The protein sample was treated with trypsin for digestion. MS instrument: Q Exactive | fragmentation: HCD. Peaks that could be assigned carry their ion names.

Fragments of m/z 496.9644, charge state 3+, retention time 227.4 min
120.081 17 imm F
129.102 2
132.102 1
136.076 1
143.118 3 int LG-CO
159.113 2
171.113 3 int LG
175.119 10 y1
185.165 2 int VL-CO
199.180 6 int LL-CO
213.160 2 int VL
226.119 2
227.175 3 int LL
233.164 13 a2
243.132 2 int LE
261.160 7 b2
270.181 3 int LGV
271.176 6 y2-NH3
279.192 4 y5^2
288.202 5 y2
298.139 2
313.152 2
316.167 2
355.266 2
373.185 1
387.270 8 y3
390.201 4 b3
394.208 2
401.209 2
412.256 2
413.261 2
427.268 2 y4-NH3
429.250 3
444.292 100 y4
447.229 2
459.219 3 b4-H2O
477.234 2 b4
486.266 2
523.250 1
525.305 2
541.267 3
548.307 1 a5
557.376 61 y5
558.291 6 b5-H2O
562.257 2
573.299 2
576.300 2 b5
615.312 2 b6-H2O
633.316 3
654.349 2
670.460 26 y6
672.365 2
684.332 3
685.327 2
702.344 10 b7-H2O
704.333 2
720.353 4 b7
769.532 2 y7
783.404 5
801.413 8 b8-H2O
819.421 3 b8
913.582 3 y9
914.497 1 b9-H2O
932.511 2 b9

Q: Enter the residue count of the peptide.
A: A total of 14 residues.

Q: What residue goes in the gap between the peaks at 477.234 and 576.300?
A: The spacing of 99.066 matches valine (V), whose residue mass is 99.068.

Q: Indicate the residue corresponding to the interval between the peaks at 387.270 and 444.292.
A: Spacing 57.022 -> glycine (G), residue mass 57.021.

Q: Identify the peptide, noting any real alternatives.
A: FLESVGSVLLGVLR (prob. 99%)

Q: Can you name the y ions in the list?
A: y1, y2, y3, y4, y5, y6, y7 and y9.

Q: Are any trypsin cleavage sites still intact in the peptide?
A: None present.